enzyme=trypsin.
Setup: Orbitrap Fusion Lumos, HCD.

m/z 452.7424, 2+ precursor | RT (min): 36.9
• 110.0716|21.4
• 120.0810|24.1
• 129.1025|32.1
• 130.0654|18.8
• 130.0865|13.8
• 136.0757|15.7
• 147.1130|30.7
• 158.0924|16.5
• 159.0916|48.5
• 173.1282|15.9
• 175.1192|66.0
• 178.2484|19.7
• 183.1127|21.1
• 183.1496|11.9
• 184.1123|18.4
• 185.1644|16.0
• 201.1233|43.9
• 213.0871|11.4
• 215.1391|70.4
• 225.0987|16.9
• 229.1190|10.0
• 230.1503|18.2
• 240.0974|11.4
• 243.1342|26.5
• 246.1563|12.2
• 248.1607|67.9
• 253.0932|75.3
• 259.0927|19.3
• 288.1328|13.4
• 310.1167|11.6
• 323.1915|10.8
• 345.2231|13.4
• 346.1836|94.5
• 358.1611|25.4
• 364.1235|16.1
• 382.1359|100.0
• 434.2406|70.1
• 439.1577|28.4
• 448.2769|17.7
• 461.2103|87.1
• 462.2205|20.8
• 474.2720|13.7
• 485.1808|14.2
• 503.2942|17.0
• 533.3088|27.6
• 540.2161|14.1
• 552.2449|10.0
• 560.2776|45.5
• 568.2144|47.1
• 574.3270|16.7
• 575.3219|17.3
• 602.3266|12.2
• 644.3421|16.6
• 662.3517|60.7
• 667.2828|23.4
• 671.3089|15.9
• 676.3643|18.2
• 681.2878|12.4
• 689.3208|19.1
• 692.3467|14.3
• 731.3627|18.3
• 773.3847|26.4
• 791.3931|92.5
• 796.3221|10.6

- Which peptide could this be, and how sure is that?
  - IEEVWTK (confidence 99%)

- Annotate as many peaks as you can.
  y1-H2O: 129.1025
y1-NH3: 130.0865
y1: 147.1130
imm W: 159.0916
a2: 215.1391
y2-H2O: 230.1503
b2: 243.1342
y2: 248.1607
internal-EEV: 358.1611
y3: 434.2406
y4: 533.3088
y5-H2O: 644.3421
y5: 662.3517
y6-H2O: 773.3847
y6: 791.3931
Another precursor seems to contribute: DHEWVEVDGNR (3+), giving y1 175.1192, b2 253.0932, y3 346.1836, b3 382.1359, y4 461.2103, y5 560.2776, b4 568.2144, b5 667.2828, y6 689.3208, b6 796.3221